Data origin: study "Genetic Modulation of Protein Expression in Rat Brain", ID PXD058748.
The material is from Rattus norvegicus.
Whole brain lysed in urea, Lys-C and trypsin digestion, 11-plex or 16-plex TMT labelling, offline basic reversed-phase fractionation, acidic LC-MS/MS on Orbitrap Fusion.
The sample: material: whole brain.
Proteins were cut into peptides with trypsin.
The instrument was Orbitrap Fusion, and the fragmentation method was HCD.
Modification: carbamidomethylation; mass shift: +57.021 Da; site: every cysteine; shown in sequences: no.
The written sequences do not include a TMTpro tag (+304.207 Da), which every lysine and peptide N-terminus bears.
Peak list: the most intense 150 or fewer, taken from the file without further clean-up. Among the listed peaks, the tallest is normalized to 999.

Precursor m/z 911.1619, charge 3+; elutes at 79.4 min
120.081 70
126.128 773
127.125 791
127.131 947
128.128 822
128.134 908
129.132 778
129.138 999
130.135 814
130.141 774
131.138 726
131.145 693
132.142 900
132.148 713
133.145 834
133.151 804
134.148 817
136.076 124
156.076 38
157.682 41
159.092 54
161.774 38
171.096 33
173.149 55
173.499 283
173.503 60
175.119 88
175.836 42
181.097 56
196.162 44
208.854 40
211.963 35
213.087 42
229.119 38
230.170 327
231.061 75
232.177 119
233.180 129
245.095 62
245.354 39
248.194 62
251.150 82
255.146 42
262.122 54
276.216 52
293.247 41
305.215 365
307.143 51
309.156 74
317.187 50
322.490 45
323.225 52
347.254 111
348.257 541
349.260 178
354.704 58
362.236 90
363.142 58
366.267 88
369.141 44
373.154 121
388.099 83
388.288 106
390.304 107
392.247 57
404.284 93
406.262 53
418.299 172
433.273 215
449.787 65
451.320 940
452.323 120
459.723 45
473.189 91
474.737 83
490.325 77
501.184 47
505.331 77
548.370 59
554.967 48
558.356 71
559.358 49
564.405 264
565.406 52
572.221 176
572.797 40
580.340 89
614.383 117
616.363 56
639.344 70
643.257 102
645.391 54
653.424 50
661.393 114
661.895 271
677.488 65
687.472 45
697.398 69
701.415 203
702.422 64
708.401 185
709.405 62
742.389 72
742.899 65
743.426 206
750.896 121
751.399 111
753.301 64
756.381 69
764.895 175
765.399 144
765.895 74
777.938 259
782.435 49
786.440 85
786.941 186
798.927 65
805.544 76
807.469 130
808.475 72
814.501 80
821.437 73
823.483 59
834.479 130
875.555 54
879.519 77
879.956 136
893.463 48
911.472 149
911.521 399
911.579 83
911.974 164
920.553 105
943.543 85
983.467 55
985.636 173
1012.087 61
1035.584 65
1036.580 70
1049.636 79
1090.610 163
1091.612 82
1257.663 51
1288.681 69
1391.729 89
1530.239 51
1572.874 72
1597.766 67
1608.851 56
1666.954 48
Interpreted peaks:
  451.32 y1
  614.38 y2
  701.42 y3
  814.50 y4
  943.54 y5
  1090.61 y6
  433.27 b1
  580.34 b2
  708.40 b3
  807.47 b4
  920.55 b5
  1035.58 b6
  1391.73 b9
  764.90 b10++
  821.44 b11++
  756.38 b10-NH3++
  120.08 immonium F
  136.08 immonium Y
  305.22 tag ion
  126.13 reporter ion
  127.13 reporter ion
  127.13 reporter ion
  128.13 reporter ion
  128.13 reporter ion
  129.13 reporter ion
  129.14 reporter ion
  130.14 reporter ion
  130.14 reporter ion
  131.14 reporter ion
  131.15 reporter ion
  132.14 reporter ion
  132.15 reporter ion
  133.15 reporter ion
  133.15 reporter ion
  134.15 reporter ion
  452.32 y1 isotope
  702.42 y3 isotope
  709.41 b3 isotope
  765.40 b10++ isotope
  765.90 b10++ 2nd isotope
  808.48 b4 isotope
  1036.58 b6 isotope
  1091.61 y6 isotope
Best match: QFQVIDNQNHLFELSYK - firm
Mods: only the fixed ones
Chemical formula: C113[13C]14H193N27[15N]4O35
Cleavages seen: 14 of 16
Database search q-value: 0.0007
Order not shown by the fragments: N7-N9